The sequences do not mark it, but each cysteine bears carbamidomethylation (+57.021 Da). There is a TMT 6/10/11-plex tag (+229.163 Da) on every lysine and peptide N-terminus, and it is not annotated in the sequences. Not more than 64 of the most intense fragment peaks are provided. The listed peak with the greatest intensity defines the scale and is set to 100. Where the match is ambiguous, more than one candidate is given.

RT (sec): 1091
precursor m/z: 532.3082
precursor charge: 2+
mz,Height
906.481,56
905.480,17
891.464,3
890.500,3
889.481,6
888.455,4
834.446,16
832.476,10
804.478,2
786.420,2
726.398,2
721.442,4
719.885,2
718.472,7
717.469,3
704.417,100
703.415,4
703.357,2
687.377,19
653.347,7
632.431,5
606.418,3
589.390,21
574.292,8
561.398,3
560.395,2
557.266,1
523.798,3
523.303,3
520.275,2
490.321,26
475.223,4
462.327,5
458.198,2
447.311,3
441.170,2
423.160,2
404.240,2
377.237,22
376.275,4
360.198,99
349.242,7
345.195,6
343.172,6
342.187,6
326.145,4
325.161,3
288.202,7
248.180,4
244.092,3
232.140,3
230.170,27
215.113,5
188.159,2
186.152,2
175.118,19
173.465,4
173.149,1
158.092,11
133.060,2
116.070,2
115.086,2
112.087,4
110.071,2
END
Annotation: 175.118 (y1 +R) | 232.140 (y2 +G) | 360.198 (y3 +Q) | 475.223 (y4 +D) | 574.292 (y5 +V) | 687.377 (y6 +I) | 377.237 (b1 +F) | 490.321 (b2 +I) | 589.390 (b3 +V) | 704.417 (b4 +D) | 832.476 (b5 +Q) | 158.092 (y1-NH3) | 215.113 (y2-NH3) | 342.187 (y3-H2O) | 343.172 (y3-NH3) | 458.198 (y4-NH3) | 557.266 (y5-NH3) | 349.242 (a1) | 462.327 (a2) | 561.398 (a3) | 804.478 (a5) | 523.303 (p-H2O^2+) | 523.798 (p-NH3^2+) | 244.092 (internal-DQ) | 112.087 (R-NH3 immonium) | 230.170 (whole tag)
First choice: FIVDQGR (99%)
Chemical formula: C45[13C]4H79N12[15N]O13; Mass error: -0.6 ppm; Explained intensity: 67%; Bonds covered: 6 of 6; Source protein: Glucanase (CTHT_0042000, G0SAE6); Position in protein: 297-303; Order taken from the database: none

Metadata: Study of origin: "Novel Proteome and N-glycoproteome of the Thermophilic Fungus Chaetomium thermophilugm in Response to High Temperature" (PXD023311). The biological material was derived from Thermochaetoides thermophila. The proteins underwent trypsin digestion. Instrument used: Q Exactive Plus. Fragmentation used: HCD.